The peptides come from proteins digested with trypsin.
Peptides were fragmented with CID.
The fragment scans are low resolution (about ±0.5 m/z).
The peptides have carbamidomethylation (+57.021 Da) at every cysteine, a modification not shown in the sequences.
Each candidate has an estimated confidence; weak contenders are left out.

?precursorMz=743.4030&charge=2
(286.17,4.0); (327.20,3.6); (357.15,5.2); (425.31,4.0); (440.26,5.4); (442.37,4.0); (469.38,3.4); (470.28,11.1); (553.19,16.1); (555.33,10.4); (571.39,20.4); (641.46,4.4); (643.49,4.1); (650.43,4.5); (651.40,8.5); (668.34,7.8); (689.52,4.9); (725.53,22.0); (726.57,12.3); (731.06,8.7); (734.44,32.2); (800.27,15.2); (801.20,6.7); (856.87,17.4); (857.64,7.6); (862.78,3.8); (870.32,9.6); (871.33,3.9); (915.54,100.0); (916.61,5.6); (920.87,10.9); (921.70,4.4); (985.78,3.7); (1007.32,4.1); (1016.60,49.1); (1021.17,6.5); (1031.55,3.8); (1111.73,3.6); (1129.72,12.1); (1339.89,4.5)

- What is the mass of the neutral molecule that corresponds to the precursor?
  Neutral mass: 1484.791 Da; formula: (m/z − 1.00728) × 2.

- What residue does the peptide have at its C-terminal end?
  Lysine (K)

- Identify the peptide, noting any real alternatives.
  ADVALTPEGLAGMIK
Certainty: 99%

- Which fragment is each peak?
  - 689.52: y7
- 915.54: y9
- 1016.60: y10
- 1129.72: y11
- 286.17: b3
- 357.15: b4
- 470.28: b5
- 571.39: b6
- 668.34: b7
- 1339.89: b14
- 1111.73: y11-H2O
- 641.46: y13-H2O++
- 651.40: b7-NH3
- 442.37: a5
- 734.44: prec-H2O++
- 916.61: y9 isotope

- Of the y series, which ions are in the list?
  y7, y9, y10 and y11.

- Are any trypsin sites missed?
  None.

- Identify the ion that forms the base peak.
  The ion at m/z 915.54 is y9, corresponding to the last 9 residues (PEGLAGMIK), charge 1+.

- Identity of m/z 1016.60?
  It is y10 at m/z 1016.60: the last 10 residues (TPEGLAGMIK), charge 1+.